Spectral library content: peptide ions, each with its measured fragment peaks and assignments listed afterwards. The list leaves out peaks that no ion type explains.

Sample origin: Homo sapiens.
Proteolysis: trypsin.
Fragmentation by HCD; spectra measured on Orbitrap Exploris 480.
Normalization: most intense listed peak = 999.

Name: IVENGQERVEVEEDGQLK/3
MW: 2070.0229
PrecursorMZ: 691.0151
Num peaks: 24
129.102 396 y1-H2O
130.087 106 y1-NH3
147.113 203 y1
185.165 829 a2
201.124 41 internal VE-CO
213.160 352 b2
229.118 49 internal VE
260.197 155 y2
445.275 170 y4
560.299 51 y5
689.347 72 y6
779.891 42 y13 2+
800.379 49 y7-H2O
808.406 177 y14 2+
818.389 89 y7
856.913 67 y15-NH3 2+
865.420 357 y15 2+
917.461 58 y8
920.935 178 y16-H2O 2+
921.433 273 y16-NH3 2+
929.941 999 y16 2+
970.974 46 y17-NH3 2+
979.475 301 y17 2+
1046.511 46 y9
Certainty: 0.99

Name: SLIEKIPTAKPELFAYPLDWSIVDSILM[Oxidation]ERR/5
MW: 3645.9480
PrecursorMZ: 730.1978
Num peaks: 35
120.081 332 immonium F
136.076 999 immonium Y
159.092 228 immonium W
173.128 267 a2
175.119 121 y1
183.149 141 internal IP-CO
201.123 279 b2
211.145 84 internal IP
227.103 51 internal PE
314.208 134 b3
326.171 138 internal PLD
331.216 52 y2
340.186 63 internal PEL
443.252 68 b4
460.749 83 y7 2+
567.800 66 y9 2+
571.348 59 b5
615.989 152 y15 3+
635.854 100 y11-CH4SO 2+
667.858 246 y11 2+
684.431 330 b6
760.899 173 y12 2+
761.398 176 y12 2+ 13C
786.410 164 y13-CH4SO 2+
818.408 298 y13 2+
819.976 117 b15 2+
842.956 93 y14-CH4SO 2+
843.455 118 y14-CH4SO 2+ 13C
874.960 119 y14 2+
875.462 158 y14 2+ 13C
891.480 195 y15-CH4SO 2+
901.505 164 b16 2+
914.964 51 y15-NH3 2+
923.480 324 y15 2+
953.564 69 b9
Certainty: 0.99